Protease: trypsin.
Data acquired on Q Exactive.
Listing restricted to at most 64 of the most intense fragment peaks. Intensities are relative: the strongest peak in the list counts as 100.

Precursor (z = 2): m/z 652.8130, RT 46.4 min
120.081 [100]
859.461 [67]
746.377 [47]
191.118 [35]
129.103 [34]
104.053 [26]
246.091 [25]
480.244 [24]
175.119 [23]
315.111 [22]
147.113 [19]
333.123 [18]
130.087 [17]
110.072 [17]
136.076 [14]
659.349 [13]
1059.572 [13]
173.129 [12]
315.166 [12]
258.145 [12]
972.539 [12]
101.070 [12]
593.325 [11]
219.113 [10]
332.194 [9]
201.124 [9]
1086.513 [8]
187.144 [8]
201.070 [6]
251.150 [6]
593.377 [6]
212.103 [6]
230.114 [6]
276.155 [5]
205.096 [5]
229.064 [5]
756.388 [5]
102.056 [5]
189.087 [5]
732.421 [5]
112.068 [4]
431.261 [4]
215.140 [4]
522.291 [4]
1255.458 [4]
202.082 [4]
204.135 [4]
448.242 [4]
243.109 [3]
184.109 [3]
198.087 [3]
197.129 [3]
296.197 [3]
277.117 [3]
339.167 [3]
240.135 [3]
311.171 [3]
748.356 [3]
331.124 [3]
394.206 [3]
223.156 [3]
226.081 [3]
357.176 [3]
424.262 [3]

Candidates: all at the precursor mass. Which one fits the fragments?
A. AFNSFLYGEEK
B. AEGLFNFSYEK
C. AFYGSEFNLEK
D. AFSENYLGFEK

AFSENYLGFEK, choice D. b and y ions matched: 4 for A, 2 for B, 4 for C and 7 for D.

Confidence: confident, 99%
Marked peaks:
| m/z | ion |
|---|---|
| 102.056 | immonium E |
| 120.081 | immonium F |
| 129.103 | y1-18 |
| 130.087 | y1-17 |
| 136.076 | immonium Y |
| 147.113 | y1 |
| 191.118 | a2 |
| 219.113 | b2 |
| 258.145 | y2-18 |
| 276.155 | y2 |
| 331.124 | internal SEN |
| 480.244 | y4 |
| 593.325 | y5 |
| 756.388 | y6 |
| 1086.513 | y9 |
Probable second peptide in the scan: MNSILSGLQADR, charge 2, m/z 652.84; its peaks: y1 175.119, b2 246.091, b3 333.123, y6 659.349, y7 746.377, y8 859.461, y10 1059.572